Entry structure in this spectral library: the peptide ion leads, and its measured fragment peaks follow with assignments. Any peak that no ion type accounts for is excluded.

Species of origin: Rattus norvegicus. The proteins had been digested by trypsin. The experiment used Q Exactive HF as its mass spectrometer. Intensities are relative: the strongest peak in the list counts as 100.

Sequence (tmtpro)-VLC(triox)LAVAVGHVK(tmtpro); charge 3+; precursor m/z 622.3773
1. (1197.764 13) y9
2. (1084.679 16) y8
3. (1013.643 16) y7
4. (914.573 40) y6
5. (852.482 20) b5
6. (843.536 20) y5
7. (781.445 25) b4
8. (744.468 75) y4
9. (687.447 39) y3
10. (668.360 24) b3
11. (550.388 58) y2
12. (517.367 53) b2
13. (451.320 100) y1
14. (404.283 54) b1
15. (376.287 13) a1
16. (365.193 7) AVGH internal
17. (305.214 29) tag ion
18. (294.156 12) VGH internal
19. (242.150 6) AVA internal
20. (195.087 15) GH internal
21. (171.113 6) AV internal
22. (167.093 8) GH-28 internal
23. (143.118 7) AV-28 internal
24. (110.071 36) Imm-H
Conf.: good, 90%

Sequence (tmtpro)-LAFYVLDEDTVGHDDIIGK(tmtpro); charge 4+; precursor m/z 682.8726
1. (2108.051 9) b16
2. (2080.057 11) a16
3. (1994.967 71) b15
4. (1976.956 7) b15-18
5. (1879.939 9) b14
6. (1830.938 14) y14
7. (1717.856 18) y13
8. (1699.840 5) y13-18
9. (1627.857 5) b12
10. (1602.830 6) y12
11. (1473.786 7) y11
12. (1471.767 4) b10
13. (1370.717 5) b9
14. (1364.729 4) prec^2+
15. (1358.757 5) y10
16. (1257.711 4) y9
17. (1158.644 17) y8
18. (1126.648 7) b7
19. (1101.622 9) y7
20. (1011.620 8) b6
21. (964.565 12) y6
22. (898.535 44) b5
23. (870.539 4) a5
24. (849.536 7) y5
25. (799.467 88) b4
26. (771.473 12) a4
27. (734.510 6) y4
28. (636.404 79) b3
29. (621.425 32) y3
30. (608.409 6) a3
31. (508.341 100) y2
32. (489.335 25) b2
33. (451.320 30) y1
34. (425.142 14) GHDD internal
35. (418.299 13) b1
36. (368.120 6) HDD internal
37. (305.214 6) tag ion
38. (195.088 4) GH internal
39. (136.076 57) Imm-Y
40. (120.081 17) Imm-F
41. (110.071 10) Imm-H
Conf.: firm, 99%